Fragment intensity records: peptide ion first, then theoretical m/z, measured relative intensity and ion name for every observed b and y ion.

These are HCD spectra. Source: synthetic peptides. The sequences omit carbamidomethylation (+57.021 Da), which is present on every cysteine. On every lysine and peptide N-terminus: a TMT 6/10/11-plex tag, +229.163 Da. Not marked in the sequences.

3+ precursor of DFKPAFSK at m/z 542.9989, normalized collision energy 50
849.523  2 "b3"
778.466  28 "y5"
681.413  8 "y4"
641.900  1 "y7++"
610.376  13 "y3"
582.845  1 "b6++"
568.366  1 "y6++"
492.266  23 "b2"
473.792  2 "b4++"
463.308  26 "y2"
425.265  9 "b3++"
376.276  25 "y1"
345.197  100 "b1"

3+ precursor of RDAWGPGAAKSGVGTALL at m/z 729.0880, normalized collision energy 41
1111.585  11 "b9"
1040.547  11 "b8"
971.039  22 "b16++"
969.510  11 "b7"
935.520  71 "b15++"
900.496  7 "y17++"
884.997  84 "b14++"
856.486  49 "b13++"
842.983  62 "y16++"
815.436  49 "b5"
807.464  73 "y15++"
806.952  96 "b12++"
778.441  27 "b11++"
758.415  27 "b4"
734.925  47 "b10++"
573.361  9 "y6"
572.335  24 "b3"
556.296  22 "b9++"
520.777  40 "b8++"
501.298  53 "b2"
485.259  60 "b7++"
456.748  24 "b6++"
408.222  51 "b5++"
386.271  33 "b1"
379.711  13 "b4++"
286.671  20 "b3++"
251.153  100 "b2++"
245.186  69 "y2"
193.639  11 "b1++"
132.102  49 "y1"

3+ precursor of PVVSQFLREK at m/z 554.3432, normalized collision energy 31
1235.731  6 "y8"
1136.662  10 "y7"
1000.603  13 "b7"
887.519  64 "b6"
740.450  100 "b5"
667.903  43 "y9++"
643.377  34 "b9++"
618.369  49 "y8++"
612.392  28 "b4"
578.856  45 "b8++"
568.835  20 "y7++"
525.360  55 "b3"
505.318  97 "y2"
461.290  8 "y5++"
426.291  45 "b2"
387.755  10 "y4++"
376.276  95 "y1"
331.213  9 "y3++"
253.163  11 "y2++"

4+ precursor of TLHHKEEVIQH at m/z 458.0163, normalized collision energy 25
773.461  9 "b9++"
624.849  18 "y8++"
581.361  45 "b3"
558.663  100 "b10+++"
556.319  27 "y7++"
515.977  45 "b9+++"
478.282  45 "b8+++"
445.259  36 "b7+++"
444.302  18 "b2"
416.901  55 "y8+++"
402.245  18 "b6+++"
359.714  9 "b4++"
359.231  27 "b5+++"
156.077  73 "y1"

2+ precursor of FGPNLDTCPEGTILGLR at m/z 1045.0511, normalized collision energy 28
1216.635  100 "y11"
873.467  100 "b6"
729.462  50 "y7"
377.239  50 "b1"

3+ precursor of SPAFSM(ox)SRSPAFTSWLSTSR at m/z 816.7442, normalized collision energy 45
1339.664  16 "y12"
1252.632  43 "y11"
1155.579  11 "y10"
1084.542  19 "y9"
1066.515  6 "y19++"
937.474  20 "y8"
850.419  5 "b14++"
836.426  26 "y7"
791.902  5 "y14++"
749.394  21 "y6"
748.386  14 "y13++"
719.393  29 "b5"
682.845  4 "b11++"
632.361  40 "b4"
563.315  15 "y5"
485.292  57 "b3"
450.231  21 "y4"
375.201  5 "y6++"
363.199  10 "y3"
317.202  78 "b1"
262.151  18 "y2"
175.119  100 "y1"

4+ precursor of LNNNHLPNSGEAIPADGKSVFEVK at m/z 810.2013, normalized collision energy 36
1634.952  14 "y11"
1466.862  2 "y9"
1351.835  5 "y8"
1208.678  1 "y19++"
1152.136  25 "y18++"
1103.610  5 "y17++"
1046.588  7 "y16++"
1003.072  7 "y15++"
974.561  3 "y14++"
937.556  8 "y6"
935.526  34 "b6"
910.040  10 "y13++"
874.522  11 "y12++"
850.524  2 "y5"
822.442  42 "b5"
817.980  100 "y11++"
802.423  4 "b13++"
769.453  4 "y10++"
768.426  4 "y18+++"
751.455  9 "y4"
745.881  14 "b12++"
733.935  5 "y9++"
710.363  12 "b11++"
685.383  55 "b4"
676.421  35 "y8++"
647.910  1 "y7++"
617.331  2 "b9++"
604.387  4 "y3"
573.815  2 "b8++"
571.340  7 "b3"
545.655  3 "y11+++"
475.344  6 "y2"
468.267  12 "b6++"
457.297  3 "b2"
411.725  52 "b5++"
376.276  11 "y1"
343.254  3 "b1"